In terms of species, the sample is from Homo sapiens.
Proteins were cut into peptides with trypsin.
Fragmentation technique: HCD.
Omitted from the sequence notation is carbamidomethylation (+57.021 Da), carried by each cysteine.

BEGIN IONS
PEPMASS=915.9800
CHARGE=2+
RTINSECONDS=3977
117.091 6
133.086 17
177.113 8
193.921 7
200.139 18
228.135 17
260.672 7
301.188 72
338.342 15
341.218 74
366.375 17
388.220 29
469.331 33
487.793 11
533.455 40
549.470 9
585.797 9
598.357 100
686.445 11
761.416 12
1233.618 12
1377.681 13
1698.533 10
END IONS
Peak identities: y3 +PGK = 301.19, y4 +S = 388.22, y7 +YPL = 761.42, b2 +NL = 228.14, b3 +L = 341.22, b6 +LSG = 598.36, b11 = 1233.62, a2 = 200.14
Plausible peptides:
1. NLLLSGDN[+0.9840]ELYPLSPGK: confident
Molecular formula: C82H131N19O28
Calculated monoisotopic mass: 1829.9411 Da
Precursor error: +2.4 ppm
Explained intensity: 61%
Backbone bonds with an ion: 7 of 16
Source protein: Oxysterol-binding protein-related protein 5 (OSBPL5, Q9H0X9)
Species: Homo sapiens